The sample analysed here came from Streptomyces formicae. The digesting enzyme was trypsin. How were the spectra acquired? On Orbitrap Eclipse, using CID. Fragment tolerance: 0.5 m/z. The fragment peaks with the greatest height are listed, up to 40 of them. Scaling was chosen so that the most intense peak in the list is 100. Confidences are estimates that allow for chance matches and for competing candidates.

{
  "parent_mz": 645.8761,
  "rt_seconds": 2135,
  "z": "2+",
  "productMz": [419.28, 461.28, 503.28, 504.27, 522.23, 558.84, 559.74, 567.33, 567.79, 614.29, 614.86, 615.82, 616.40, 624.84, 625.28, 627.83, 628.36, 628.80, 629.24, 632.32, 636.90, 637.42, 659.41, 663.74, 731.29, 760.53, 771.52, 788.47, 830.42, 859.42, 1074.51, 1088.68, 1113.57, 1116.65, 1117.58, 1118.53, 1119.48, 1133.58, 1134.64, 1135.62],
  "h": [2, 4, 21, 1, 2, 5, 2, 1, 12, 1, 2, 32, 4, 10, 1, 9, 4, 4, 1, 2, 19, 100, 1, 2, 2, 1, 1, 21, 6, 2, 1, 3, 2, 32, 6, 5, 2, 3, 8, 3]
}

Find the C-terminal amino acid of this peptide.
That is arginine (R).

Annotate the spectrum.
{"y5": 503.28, "y8 +VVE": 830.42, "b1 +[TMTpro]-R": 461.28, "b4 +VVE": 788.47, "b8": 1116.65, "b8++": 558.84, "a8": 1088.68, "prec-H2O++": 636.90, "y5 M+1": 504.27, "b8 M+1": 1117.58}

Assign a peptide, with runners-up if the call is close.
[TMTpro]-RVVEAAGER [99%]